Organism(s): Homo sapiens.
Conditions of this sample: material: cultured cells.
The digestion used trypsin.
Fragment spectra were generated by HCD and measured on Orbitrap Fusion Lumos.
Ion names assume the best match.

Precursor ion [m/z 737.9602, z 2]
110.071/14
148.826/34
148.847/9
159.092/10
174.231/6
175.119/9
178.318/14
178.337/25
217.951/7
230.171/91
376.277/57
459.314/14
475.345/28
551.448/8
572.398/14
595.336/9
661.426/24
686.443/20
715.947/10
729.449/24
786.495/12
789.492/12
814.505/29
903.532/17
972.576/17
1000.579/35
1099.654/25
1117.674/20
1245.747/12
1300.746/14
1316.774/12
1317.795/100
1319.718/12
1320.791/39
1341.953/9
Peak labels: 376.277 -> y1 +K[+229.1629], 475.345 -> y2 +V, 661.426 -> y3 +W, 789.492 -> y4 +Q, 903.532 -> y5 +N, 1117.674 -> y7 +TI, 459.314 -> b2 +K[+229.1629]T, 572.398 -> b3 +I, 686.443 -> b4 +N, 814.505 -> b5 +Q, 1000.579 -> b6 +W, 1099.654 -> b7 +V, 729.449 -> precursor-NH3^2, 159.092 -> W immonium, 230.171 -> tag ion
Possible peptides:
* K[+229.1629]TINQWVK[+229.1629] 0.85
* [+229.1629]-KTINQWVK[+229.1629] 0.10
Modifications: a TMT 6/10/11-plex tag on K1 and a TMT 6/10/11-plex tag on K8
Chemical formula: C63[13C]8H117N15[15N]2O16
Intensity explained: 53%
Backbone bonds with an ion: 7 of 7
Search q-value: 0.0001
Observed mass: 1473.906 Da
Stretches of unproven order: none